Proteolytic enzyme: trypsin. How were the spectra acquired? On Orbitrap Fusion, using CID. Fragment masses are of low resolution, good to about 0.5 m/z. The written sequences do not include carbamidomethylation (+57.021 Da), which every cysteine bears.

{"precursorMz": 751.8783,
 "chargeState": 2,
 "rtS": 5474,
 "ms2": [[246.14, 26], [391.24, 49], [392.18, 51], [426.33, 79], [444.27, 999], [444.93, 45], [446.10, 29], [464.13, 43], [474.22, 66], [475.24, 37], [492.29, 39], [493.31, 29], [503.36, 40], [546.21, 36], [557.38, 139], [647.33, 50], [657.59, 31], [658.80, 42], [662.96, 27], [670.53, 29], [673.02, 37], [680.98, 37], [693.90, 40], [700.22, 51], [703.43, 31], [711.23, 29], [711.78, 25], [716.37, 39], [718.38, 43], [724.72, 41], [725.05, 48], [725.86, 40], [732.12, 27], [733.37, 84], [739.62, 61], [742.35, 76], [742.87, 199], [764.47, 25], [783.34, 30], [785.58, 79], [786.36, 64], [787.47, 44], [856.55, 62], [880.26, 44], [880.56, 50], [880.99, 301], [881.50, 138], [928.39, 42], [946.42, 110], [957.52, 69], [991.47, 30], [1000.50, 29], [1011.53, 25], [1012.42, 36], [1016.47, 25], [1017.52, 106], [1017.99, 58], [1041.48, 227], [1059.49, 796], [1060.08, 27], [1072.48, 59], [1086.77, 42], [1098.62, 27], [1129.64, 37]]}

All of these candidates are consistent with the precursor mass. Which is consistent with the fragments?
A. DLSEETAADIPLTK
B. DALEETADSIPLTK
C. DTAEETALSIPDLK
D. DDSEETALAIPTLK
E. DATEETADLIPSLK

The answer is E, DATEETADLIPSLK. Ion types: b and y; matched: 2 for A, 2 for B, 8 for C, 2 for D and 14 for E.

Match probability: 0.99
Fragment matches: 426.33 y4-H2O+, 444.27 y4+, 546.21 b5+, 557.38 y5+, 647.33 b6+, 670.53 y6+, 700.22 b7-H2O+, 718.38 b7+, 742.87 p-H2O++, 785.58 y7+, 856.55 y8+, 928.39 b9-H2O+, 946.42 b9+, 957.52 y9+, 1041.48 b10-H2O+, 1059.49 b10+